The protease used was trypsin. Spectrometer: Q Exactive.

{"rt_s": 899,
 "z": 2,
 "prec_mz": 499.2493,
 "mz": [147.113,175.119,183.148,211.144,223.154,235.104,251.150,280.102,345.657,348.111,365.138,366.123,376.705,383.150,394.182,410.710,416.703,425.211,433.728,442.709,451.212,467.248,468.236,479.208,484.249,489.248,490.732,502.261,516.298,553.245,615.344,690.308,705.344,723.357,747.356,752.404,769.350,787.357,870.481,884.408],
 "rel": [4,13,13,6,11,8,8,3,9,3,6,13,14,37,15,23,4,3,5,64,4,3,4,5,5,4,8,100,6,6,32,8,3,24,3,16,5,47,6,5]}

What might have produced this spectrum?
MNHIPTER (confidence 0.90)

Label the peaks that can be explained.
* 175.119 = y(1)
* 502.261 = y(4)
* 615.344 = y(5)
* 752.404 = y(6)
* 376.705 = y(6)++
* 433.728 = y(7)++
* 383.150 = b(3)
* 484.249 = y(4)-H2O
* 425.211 = y(7)-NH3++
* 365.138 = b(3)-H2O
* 366.123 = b(3)-NH3
* 479.208 = b(4)-NH3
* 490.732 = parent-NH3++
* 223.154 = int(HI-CO)
* 251.150 = int(HI)
Probably co-isolated: LPPHM[Oxidation]MQK (2+, m/z 499.25): y(1) 147.113, b(2) 211.144, y(4) 553.245, y(5) 690.308, y(6) 787.357, y(7) 884.408